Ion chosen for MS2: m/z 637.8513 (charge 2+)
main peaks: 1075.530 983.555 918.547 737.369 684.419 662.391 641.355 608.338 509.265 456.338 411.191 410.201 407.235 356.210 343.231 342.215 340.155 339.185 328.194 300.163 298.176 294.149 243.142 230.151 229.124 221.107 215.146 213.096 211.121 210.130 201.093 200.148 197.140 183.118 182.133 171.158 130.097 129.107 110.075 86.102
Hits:
#1 QVEAVVEILM[Oxidation]K - high
PTMs: oxidation on M10
Chemical formula: C56H99N13O18S
Precursor mass error: -5.6 ppm
Bonds covered: 3 of 10
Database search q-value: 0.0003
Protein match: Aconitate hydratase B (acnB, Q9ZL64)
Residues: 29-39
Species: Helicobacter pylori
Order taken from the database: Q1-E3, A4-I8, M10-K11
Peak identities: {"210.130": "b2-H2O", "230.151": "y2-CH4SO", "294.149": "y2", "340.155": "b3-NH3", "343.231": "y3-CH4SO", "407.235": "y3", "410.201": "b4-H2O", "411.191": "b4-NH3", "509.265": "b5-H2O", "608.338": "b6-H2O", "684.419": "y6-CH4SO", "737.369": "b7-H2O", "918.547": "y8"}

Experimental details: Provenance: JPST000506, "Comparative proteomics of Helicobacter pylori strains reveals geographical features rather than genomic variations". Sample details: organism: Helicobacter pylori. The peptides result from digestion with trypsin.